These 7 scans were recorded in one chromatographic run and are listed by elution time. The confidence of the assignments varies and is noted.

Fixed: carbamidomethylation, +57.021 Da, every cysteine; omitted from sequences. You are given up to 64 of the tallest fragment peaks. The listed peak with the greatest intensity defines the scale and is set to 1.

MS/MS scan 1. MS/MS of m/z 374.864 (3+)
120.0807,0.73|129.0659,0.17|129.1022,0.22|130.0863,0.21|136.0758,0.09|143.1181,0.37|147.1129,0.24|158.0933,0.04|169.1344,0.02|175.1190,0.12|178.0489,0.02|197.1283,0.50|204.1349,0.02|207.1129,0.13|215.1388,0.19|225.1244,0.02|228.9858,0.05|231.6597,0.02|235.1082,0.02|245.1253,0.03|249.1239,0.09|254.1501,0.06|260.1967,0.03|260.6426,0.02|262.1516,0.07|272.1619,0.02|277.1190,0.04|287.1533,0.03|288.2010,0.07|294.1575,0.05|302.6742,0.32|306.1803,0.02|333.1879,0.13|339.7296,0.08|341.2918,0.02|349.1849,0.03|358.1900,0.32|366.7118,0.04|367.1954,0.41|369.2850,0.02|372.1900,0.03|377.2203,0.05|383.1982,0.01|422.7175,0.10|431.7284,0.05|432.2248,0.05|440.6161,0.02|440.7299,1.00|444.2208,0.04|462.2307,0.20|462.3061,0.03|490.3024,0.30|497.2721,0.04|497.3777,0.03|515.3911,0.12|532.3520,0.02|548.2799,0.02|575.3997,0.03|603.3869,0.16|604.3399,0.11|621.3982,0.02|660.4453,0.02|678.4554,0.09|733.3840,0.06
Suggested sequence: EIFEK[Methyl]EASR 90%
Matched peaks:
120.0807,0.73 Imm-F|129.0659,0.17 ?|129.1022,0.22 ?|130.0863,0.21 ?|136.0758,0.09 ?|143.1181,0.37 ?|147.1129,0.24 ?|158.0933,0.04 y1-NH3|169.1344,0.02 ?|175.1190,0.12 y1|178.0489,0.02 ?|197.1283,0.50 ?|204.1349,0.02 ?|207.1129,0.13 ?|215.1388,0.19 a2|225.1244,0.02 b2-H2O|228.9858,0.05 ?|231.6597,0.02 ?|235.1082,0.02 ?|245.1253,0.03 y2-NH3|249.1239,0.09 internal FE-CO|254.1501,0.06 internal EK[Methyl]-H2O|260.1967,0.03 ?|260.6426,0.02 ?|262.1516,0.07 y2|272.1619,0.02 internal EK[Methyl]|277.1190,0.04 internal FE|287.1533,0.03 ?|288.2010,0.07 ?|294.1575,0.05 y5-NH3 2+|302.6742,0.32 y5 2+|306.1803,0.02 ?|333.1879,0.13 y3|339.7296,0.08 ?|341.2918,0.02 ?|349.1849,0.03 ?|358.1900,0.32 y6-H2O 2+|366.7118,0.04 ?|367.1954,0.41 y6 2+|369.2850,0.02 ?|372.1900,0.03 b3-H2O|377.2203,0.05 ?|383.1982,0.01 ?|422.7175,0.10 ?|431.7284,0.05 y7-H2O 2+|432.2248,0.05 ?|440.6161,0.02 ?|440.7299,1.00 y7 2+|444.2208,0.04 y4-H2O|462.2307,0.20 y4|462.3061,0.03 ?|490.3024,0.30 ?|497.2721,0.04 y8 2+|497.3777,0.03 ?|515.3911,0.12 ?|532.3520,0.02 ?|548.2799,0.02 ?|575.3997,0.03 ?|603.3869,0.16 ?|604.3399,0.11 y5|621.3982,0.02 ?|660.4453,0.02 ?|678.4554,0.09 ?|733.3840,0.06 y6

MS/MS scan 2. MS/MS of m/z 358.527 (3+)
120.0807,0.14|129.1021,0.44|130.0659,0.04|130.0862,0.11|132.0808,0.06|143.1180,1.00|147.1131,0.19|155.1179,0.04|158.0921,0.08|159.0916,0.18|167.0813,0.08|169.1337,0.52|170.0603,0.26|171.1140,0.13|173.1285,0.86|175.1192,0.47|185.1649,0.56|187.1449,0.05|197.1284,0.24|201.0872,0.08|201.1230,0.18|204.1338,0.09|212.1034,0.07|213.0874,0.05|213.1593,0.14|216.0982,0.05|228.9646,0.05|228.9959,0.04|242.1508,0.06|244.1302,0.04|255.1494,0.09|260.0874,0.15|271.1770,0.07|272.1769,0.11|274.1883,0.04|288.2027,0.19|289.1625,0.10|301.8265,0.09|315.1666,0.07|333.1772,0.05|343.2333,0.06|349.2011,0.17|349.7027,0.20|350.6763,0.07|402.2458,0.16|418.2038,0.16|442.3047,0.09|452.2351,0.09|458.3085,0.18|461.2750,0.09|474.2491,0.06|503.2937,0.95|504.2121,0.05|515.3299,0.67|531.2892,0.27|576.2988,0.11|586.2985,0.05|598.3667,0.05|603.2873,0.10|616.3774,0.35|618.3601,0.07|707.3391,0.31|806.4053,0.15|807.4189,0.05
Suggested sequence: no peptide assigned

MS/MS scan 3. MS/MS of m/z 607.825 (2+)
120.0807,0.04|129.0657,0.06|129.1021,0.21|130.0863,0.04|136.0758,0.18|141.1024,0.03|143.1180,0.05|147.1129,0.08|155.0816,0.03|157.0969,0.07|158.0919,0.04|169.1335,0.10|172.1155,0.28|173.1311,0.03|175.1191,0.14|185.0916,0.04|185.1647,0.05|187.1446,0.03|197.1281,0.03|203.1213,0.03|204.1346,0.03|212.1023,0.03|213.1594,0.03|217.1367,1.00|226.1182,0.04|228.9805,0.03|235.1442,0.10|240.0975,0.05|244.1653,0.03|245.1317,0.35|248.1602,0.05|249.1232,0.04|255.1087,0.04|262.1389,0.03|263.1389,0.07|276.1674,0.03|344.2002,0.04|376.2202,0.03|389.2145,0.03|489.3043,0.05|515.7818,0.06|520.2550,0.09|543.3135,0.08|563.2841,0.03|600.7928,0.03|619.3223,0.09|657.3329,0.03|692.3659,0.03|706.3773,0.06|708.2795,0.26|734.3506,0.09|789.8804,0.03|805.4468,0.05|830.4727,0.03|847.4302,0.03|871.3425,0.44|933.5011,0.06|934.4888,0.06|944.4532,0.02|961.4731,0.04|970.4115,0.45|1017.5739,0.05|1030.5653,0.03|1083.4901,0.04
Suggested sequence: PSPGAVYPALDK 90%
Matched peaks:
120.0807,0.04 ?|129.0657,0.06 ?|129.1021,0.21 y1-H2O|130.0863,0.04 y1-NH3|136.0758,0.18 Imm-Y|141.1024,0.03 ?|143.1180,0.05 ?|147.1129,0.08 y1|155.0816,0.03 ?|157.0969,0.07 a2|158.0919,0.04 ?|169.1335,0.10 ?|172.1155,0.28 ?|173.1311,0.03 ?|175.1191,0.14 ?|185.0916,0.04 b2|185.1647,0.05 ?|187.1446,0.03 ?|197.1281,0.03 ?|203.1213,0.03 ?|204.1346,0.03 ?|212.1023,0.03 ?|213.1594,0.03 ?|217.1367,1.00 ?|226.1182,0.04 ?|228.9805,0.03 ?|235.1442,0.10 ?|240.0975,0.05 ?|244.1653,0.03 ?|245.1317,0.35 ?|248.1602,0.05 ?|249.1232,0.04 ?|255.1087,0.04 ?|262.1389,0.03 y2|263.1389,0.07 ?|276.1674,0.03 ?|344.2002,0.04 ?|376.2202,0.03 ?|389.2145,0.03 ?|489.3043,0.05 ?|515.7818,0.06 y10 2+|520.2550,0.09 ?|543.3135,0.08 y5|563.2841,0.03 ?|600.7928,0.03 ?|619.3223,0.09 ?|657.3329,0.03 ?|692.3659,0.03 ?|706.3773,0.06 y6|708.2795,0.26 ?|734.3506,0.09 ?|789.8804,0.03 ?|805.4468,0.05 y7|830.4727,0.03 ?|847.4302,0.03 ?|871.3425,0.44 ?|933.5011,0.06 y9|934.4888,0.06 ?|944.4532,0.02 ?|961.4731,0.04 ?|970.4115,0.45 ?|1017.5739,0.05 ?|1030.5653,0.03 y10|1083.4901,0.04 ?

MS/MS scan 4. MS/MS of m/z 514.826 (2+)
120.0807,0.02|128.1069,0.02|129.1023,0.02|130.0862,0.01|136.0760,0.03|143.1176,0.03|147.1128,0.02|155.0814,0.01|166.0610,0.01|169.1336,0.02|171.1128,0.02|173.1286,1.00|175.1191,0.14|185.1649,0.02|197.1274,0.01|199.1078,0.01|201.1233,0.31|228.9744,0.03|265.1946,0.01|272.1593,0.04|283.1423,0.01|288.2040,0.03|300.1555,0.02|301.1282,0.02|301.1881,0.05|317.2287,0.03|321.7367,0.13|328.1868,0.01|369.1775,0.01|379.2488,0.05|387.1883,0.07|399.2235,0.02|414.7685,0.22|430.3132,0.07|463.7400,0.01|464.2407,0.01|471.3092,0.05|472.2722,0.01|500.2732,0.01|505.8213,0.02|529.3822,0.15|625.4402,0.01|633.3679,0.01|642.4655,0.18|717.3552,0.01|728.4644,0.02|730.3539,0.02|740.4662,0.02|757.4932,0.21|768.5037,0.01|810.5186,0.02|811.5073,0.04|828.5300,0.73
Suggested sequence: SIADIVIK[Methyl]R 90%
Matched peaks:
120.0807,0.02 ?|128.1069,0.02 ?|129.1023,0.02 ?|130.0862,0.01 ?|136.0760,0.03 ?|143.1176,0.03 ?|147.1128,0.02 ?|155.0814,0.01 ?|166.0610,0.01 ?|169.1336,0.02 ?|171.1128,0.02 ?|173.1286,1.00 a2|175.1191,0.14 y1|185.1649,0.02 ?|197.1274,0.01 ?|199.1078,0.01 ?|201.1233,0.31 b2|228.9744,0.03 ?|265.1946,0.01 y4 2+|272.1593,0.04 b3|283.1423,0.01 ?|288.2040,0.03 ?|300.1555,0.02 internal IAD|301.1282,0.02 ?|301.1881,0.05 ?|317.2287,0.03 y2|321.7367,0.13 y5 2+|328.1868,0.01 internal DIV|369.1775,0.01 b4-H2O|379.2488,0.05 y6 2+|387.1883,0.07 b4|399.2235,0.02 internal ADIV|414.7685,0.22 y7 2+|430.3132,0.07 y3|463.7400,0.01 ?|464.2407,0.01 ?|471.3092,0.05 y8 2+|472.2722,0.01 ?|500.2732,0.01 b5|505.8213,0.02 precursor-H2O 2+|529.3822,0.15 y4|625.4402,0.01 y5-NH3|633.3679,0.01 ?|642.4655,0.18 y5|717.3552,0.01 ?|728.4644,0.02 ?|730.3539,0.02 ?|740.4662,0.02 y6-NH3|757.4932,0.21 y6|768.5037,0.01 ?|810.5186,0.02 y7-H2O|811.5073,0.04 y7-NH3|828.5300,0.73 y7

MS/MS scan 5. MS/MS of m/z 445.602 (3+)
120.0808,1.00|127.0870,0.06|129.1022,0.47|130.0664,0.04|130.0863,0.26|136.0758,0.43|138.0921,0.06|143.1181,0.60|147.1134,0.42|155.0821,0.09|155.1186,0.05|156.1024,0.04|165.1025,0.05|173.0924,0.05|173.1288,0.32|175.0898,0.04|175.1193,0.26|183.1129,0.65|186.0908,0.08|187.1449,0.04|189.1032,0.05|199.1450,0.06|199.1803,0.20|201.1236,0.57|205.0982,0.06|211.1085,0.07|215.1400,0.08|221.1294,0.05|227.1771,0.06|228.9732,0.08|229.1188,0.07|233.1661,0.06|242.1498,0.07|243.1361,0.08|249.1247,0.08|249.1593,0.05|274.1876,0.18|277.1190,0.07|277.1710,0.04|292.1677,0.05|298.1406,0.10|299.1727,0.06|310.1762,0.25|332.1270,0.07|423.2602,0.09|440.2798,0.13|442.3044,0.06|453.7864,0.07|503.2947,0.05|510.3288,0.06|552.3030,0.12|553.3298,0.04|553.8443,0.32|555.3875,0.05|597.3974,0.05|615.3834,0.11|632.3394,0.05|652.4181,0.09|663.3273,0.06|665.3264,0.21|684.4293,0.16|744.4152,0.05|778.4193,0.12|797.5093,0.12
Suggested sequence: EVSLK[Methyl]VLELYK 85%
Matched peaks:
120.0808,1.00 ?|127.0870,0.06 ?|129.1022,0.47 y1-H2O|130.0664,0.04 ?|130.0863,0.26 y1-NH3|136.0758,0.43 Imm-Y|138.0921,0.06 ?|143.1181,0.60 ?|147.1134,0.42 y1|155.0821,0.09 ?|155.1186,0.05 ?|156.1024,0.04 ?|165.1025,0.05 ?|173.0924,0.05 ?|173.1288,0.32 ?|175.0898,0.04 ?|175.1193,0.26 ?|183.1129,0.65 ?|186.0908,0.08 ?|187.1449,0.04 ?|189.1032,0.05 ?|199.1450,0.06 ?|199.1803,0.20 ?|201.1236,0.57 a2|205.0982,0.06 ?|211.1085,0.07 b2-H2O|215.1400,0.08 ?|221.1294,0.05 ?|227.1771,0.06 ?|228.9732,0.08 ?|229.1188,0.07 b2|233.1661,0.06 ?|242.1498,0.07 ?|243.1361,0.08 ?|249.1247,0.08 ?|249.1593,0.05 ?|274.1876,0.18 ?|277.1190,0.07 ?|277.1710,0.04 b5-H2O 2+|292.1677,0.05 y2-H2O|298.1406,0.10 b3-H2O|299.1727,0.06 ?|310.1762,0.25 y2|332.1270,0.07 ?|423.2602,0.09 y3|440.2798,0.13 ?|442.3044,0.06 internal VSLK[Methyl]|453.7864,0.07 y7 2+|503.2947,0.05 ?|510.3288,0.06 y8 2+|552.3030,0.12 y4|553.3298,0.04 b5-H2O|553.8443,0.32 y9 2+|555.3875,0.05 ?|597.3974,0.05 ?|615.3834,0.11 ?|632.3394,0.05 ?|652.4181,0.09 ?|663.3273,0.06 ?|665.3264,0.21 ?|684.4293,0.16 ?|744.4152,0.05 ?|778.4193,0.12 ?|797.5093,0.12 ?

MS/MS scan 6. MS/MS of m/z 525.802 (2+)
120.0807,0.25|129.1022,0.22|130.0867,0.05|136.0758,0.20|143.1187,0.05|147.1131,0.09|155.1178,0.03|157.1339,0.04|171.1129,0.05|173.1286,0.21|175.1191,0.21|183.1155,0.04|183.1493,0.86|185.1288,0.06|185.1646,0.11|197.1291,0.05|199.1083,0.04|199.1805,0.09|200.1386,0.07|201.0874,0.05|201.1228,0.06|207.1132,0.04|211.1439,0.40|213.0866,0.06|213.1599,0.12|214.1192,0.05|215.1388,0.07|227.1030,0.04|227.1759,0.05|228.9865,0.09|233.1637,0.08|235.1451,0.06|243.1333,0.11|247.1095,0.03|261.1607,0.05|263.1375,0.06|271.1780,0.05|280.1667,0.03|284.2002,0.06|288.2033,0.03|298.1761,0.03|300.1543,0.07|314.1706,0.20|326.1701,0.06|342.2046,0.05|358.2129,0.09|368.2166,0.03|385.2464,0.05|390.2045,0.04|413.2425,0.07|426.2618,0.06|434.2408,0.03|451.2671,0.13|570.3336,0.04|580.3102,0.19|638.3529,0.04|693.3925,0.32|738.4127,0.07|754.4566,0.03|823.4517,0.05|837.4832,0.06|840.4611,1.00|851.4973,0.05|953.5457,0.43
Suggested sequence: PLFLEYLR 99%
Peptide ends: one end was not made by the enzyme
Matched peaks:
120.0807,0.25 Imm-F|129.1022,0.22 ?|130.0867,0.05 ?|136.0758,0.20 Imm-Y|143.1187,0.05 ?|147.1131,0.09 ?|155.1178,0.03 ?|157.1339,0.04 ?|171.1129,0.05 ?|173.1286,0.21 ?|175.1191,0.21 y1|183.1155,0.04 ?|183.1493,0.86 a2|185.1288,0.06 ?|185.1646,0.11 ?|197.1291,0.05 ?|199.1083,0.04 ?|199.1805,0.09 ?|200.1386,0.07 ?|201.0874,0.05 ?|201.1228,0.06 ?|207.1132,0.04 ?|211.1439,0.40 b2|213.0866,0.06 ?|213.1599,0.12 ?|214.1192,0.05 ?|215.1388,0.07 internal LE-CO|227.1030,0.04 ?|227.1759,0.05 ?|228.9865,0.09 ?|233.1637,0.08 internal LF-CO|235.1451,0.06 ?|243.1333,0.11 internal LE|247.1095,0.03 ?|261.1607,0.05 internal LF|263.1375,0.06 ?|271.1780,0.05 y2-NH3|280.1667,0.03 ?|284.2002,0.06 ?|288.2033,0.03 y2|298.1761,0.03 ?|300.1543,0.07 ?|314.1706,0.20 ?|326.1701,0.06 ?|342.2046,0.05 ?|358.2129,0.09 b3|368.2166,0.03 ?|385.2464,0.05 ?|390.2045,0.04 internal FLE|413.2425,0.07 ?|426.2618,0.06 ?|434.2408,0.03 y3-NH3|451.2671,0.13 y3|570.3336,0.04 ?|580.3102,0.19 y4|638.3529,0.04 ?|693.3925,0.32 y5|738.4127,0.07 ?|754.4566,0.03 ?|823.4517,0.05 ?|837.4832,0.06 ?|840.4611,1.00 y6|851.4973,0.05 ?|953.5457,0.43 y7

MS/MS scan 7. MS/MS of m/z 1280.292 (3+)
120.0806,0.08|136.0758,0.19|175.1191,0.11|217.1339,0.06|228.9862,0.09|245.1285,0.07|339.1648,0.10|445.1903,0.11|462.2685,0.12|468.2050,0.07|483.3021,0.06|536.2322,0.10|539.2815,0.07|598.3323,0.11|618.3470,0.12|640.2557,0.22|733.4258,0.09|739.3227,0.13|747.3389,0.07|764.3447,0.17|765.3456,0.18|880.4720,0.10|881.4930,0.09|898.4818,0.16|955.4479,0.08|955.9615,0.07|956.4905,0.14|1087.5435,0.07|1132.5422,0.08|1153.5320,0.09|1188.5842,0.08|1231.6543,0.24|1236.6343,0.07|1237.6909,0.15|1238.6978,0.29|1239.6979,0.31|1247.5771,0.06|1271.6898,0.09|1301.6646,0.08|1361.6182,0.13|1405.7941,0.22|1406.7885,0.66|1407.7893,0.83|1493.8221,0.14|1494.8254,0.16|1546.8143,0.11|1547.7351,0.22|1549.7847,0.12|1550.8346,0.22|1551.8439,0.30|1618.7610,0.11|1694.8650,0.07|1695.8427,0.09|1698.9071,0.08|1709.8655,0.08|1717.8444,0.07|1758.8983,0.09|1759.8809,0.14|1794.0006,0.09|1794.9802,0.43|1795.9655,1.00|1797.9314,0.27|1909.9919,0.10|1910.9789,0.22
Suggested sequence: RGGVLN[Deamidated]GGMIMTIMDFTGGIVVASVNDGDDQVTQELK 90%
Matched peaks:
120.0806,0.08 Imm-F|136.0758,0.19 ?|175.1191,0.11 ?|217.1339,0.06 ?|228.9862,0.09 ?|245.1285,0.07 ?|339.1648,0.10 ?|445.1903,0.11 ?|462.2685,0.12 ?|468.2050,0.07 ?|483.3021,0.06 b5|536.2322,0.10 ?|539.2815,0.07 ?|598.3323,0.11 b6|618.3470,0.12 y5|640.2557,0.22 ?|733.4258,0.09 ?|739.3227,0.13 ?|747.3389,0.07 ?|764.3447,0.17 ?|765.3456,0.18 y14-H2O 2+|880.4720,0.10 ?|881.4930,0.09 ?|898.4818,0.16 ?|955.4479,0.08 b19 2+|955.9615,0.07 ?|956.4905,0.14 b10|1087.5435,0.07 b11|1132.5422,0.08 y10|1153.5320,0.09 ?|1188.5842,0.08 b12|1231.6543,0.24 ?|1236.6343,0.07 ?|1237.6909,0.15 ?|1238.6978,0.29 ?|1239.6979,0.31 ?|1247.5771,0.06 y11|1271.6898,0.09 ?|1301.6646,0.08 b13|1361.6182,0.13 y12|1405.7941,0.22 ?|1406.7885,0.66 ?|1407.7893,0.83 ?|1493.8221,0.14 ?|1494.8254,0.16 ?|1546.8143,0.11 ?|1547.7351,0.22 b15|1549.7847,0.12 ?|1550.8346,0.22 ?|1551.8439,0.30 ?|1618.7610,0.11 y15|1694.8650,0.07 ?|1695.8427,0.09 ?|1698.9071,0.08 ?|1709.8655,0.08 ?|1717.8444,0.07 y16|1758.8983,0.09 ?|1759.8809,0.14 ?|1794.0006,0.09 ?|1794.9802,0.43 ?|1795.9655,1.00 ?|1797.9314,0.27 ?|1909.9919,0.10 ?|1910.9789,0.22 ?

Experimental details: For digestion, trypsin was used. For these measurements the instrument was Orbitrap Exploris 480 and fragmentation was done by HCD.